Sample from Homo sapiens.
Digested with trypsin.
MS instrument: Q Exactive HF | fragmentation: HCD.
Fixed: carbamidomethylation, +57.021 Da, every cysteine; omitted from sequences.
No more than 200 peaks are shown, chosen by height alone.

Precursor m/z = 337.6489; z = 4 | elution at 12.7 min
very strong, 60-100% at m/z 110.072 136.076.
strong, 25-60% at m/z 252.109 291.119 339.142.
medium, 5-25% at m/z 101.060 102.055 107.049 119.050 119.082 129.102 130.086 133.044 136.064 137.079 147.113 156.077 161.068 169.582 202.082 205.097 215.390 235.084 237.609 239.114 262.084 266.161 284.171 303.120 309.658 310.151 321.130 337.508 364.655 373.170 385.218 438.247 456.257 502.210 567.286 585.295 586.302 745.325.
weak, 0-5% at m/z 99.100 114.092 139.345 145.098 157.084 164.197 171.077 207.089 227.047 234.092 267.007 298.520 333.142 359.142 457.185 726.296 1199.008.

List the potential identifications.
HNSYTCEATHK
Probability: 99%

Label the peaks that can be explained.
- 102.055: imm(E)
- 110.072: imm(H)
- 129.102: y(1)-H2O
- 130.086: y(1)-NH3
- 133.044: imm(C(cam))
- 136.076: imm(Y)
- 137.079: imm(Y) M+1
- 147.113: y(1)
- 161.068: b(3)-H2O^2+
- 202.082: int(NS)
- 234.092: int(TC-CO)
- 235.084: b(2)-NH3
- 239.114: int(TH)
- 252.109: b(2)
- 262.084: int(TC)
- 266.161: y(2)-H2O
- 284.171: y(2)
- 310.151: int(ATH)
- 321.130: b(3)-H2O
- 333.142: precursor-H2O^4+
- 364.655: y(6)-NH3^2+
- 373.170: y(6)^2+
- 385.218: y(3)
- 438.247: y(4)-H2O
- 456.257: y(4)
- 502.210: b(4)
- 567.286: y(5)-H2O
- 585.295: y(5)
- 586.302: y(5) M+1
- 745.325: y(6)